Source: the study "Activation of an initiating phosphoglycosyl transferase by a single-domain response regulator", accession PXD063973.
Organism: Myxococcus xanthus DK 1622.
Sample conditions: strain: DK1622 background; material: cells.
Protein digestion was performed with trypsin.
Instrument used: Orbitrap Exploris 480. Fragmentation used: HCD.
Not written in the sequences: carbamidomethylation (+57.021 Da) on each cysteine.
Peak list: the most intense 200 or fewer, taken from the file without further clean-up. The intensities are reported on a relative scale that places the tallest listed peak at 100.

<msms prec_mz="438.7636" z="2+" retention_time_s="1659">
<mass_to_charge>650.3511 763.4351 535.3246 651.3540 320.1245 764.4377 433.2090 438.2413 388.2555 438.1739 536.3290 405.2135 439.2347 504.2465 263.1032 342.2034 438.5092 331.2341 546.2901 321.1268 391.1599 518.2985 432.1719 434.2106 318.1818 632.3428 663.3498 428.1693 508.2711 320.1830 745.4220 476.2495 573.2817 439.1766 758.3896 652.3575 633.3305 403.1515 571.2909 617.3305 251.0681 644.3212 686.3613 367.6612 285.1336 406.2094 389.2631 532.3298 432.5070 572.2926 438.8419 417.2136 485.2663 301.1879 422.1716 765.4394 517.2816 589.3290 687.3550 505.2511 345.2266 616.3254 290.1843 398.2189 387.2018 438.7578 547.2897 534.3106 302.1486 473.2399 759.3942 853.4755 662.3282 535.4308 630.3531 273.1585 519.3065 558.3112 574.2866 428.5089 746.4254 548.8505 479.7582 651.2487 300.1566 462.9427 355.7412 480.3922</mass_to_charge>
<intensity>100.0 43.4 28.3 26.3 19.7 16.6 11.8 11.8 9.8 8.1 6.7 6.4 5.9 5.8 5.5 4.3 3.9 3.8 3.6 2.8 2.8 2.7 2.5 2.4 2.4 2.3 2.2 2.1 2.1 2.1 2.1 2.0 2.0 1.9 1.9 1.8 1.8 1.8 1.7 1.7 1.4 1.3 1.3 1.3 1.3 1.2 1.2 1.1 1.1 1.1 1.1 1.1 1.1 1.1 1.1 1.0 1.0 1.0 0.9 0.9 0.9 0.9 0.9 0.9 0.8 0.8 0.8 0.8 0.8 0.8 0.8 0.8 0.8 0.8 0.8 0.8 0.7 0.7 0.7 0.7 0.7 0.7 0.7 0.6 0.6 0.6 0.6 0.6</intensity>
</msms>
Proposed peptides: {"ILDFGIAK": 0.55, "LLDFGLAK": 0.20, "LLDFGIAK": 0.20}
I/L variants: identical fragment masses.
Assigned peaks (top candidate): 263.10 is internal DF | 318.18 is internal FGI | 320.12 is internal DFG | 321.13 is internal DFG iso1 | 331.23 is y3 | 342.20 is b3 | 388.26 is y4 | 433.21 is internal LDFG | 434.21 is internal LDFG iso1 | 518.30 is y5-NH3 | 519.31 is y5-NH3 iso1 | 535.32 is y5 | 536.33 is y5 iso1 | 546.29 is b5 | 547.29 is b5 iso1 | 632.34 is y6-H2O | 633.33 is y6-NH3 | 650.35 is y6 | 651.35 is y6 iso1 | 652.36 is y6 iso2 | 745.42 is y7-H2O | 746.43 is y7-H2O iso1 | 763.44 is y7 | 764.44 is y7 iso1 | 765.44 is y7 iso2